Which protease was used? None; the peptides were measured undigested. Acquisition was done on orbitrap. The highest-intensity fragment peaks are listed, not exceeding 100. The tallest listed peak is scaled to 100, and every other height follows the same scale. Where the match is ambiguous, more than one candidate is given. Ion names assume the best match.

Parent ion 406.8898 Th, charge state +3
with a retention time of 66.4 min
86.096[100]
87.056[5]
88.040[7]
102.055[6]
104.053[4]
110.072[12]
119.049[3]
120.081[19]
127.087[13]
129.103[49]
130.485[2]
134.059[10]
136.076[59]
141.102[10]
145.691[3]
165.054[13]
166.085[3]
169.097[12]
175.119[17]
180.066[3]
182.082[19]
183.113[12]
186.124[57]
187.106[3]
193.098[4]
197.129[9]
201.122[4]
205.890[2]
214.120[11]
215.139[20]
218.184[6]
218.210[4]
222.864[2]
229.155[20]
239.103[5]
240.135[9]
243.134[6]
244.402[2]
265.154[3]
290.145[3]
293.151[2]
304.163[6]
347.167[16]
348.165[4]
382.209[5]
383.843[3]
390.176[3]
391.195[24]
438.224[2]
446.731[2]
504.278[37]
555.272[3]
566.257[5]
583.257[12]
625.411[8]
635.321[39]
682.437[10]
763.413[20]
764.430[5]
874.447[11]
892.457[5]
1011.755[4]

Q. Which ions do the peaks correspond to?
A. 175.12 is y1 +R, 290.15 is y2 +D, 391.20 is y3 +T, 504.28 is y4 +L, 635.32 is y5 +M, 763.41 is y6 +K, 382.21 is y6²⁺, 892.46 is y7 +E, 446.73 is y7²⁺, 214.12 is b2 +NV, 874.45 is y7-H2O, 438.22 is y7-NH3²⁺, 87.06 is a1, 186.12 is a2, 197.13 is internal-LT-H2O, 215.14 is internal-LT, 243.13 is internal-IE, 86.10 is L/I immonium, 88.04 is D immonium, 102.06 is E immonium, 104.05 is M immonium

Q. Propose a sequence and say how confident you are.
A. NVIEKMLTDR - secure

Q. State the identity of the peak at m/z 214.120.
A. mz=214.120; ion=b2; description=the first 2 residues (NV), charge 1+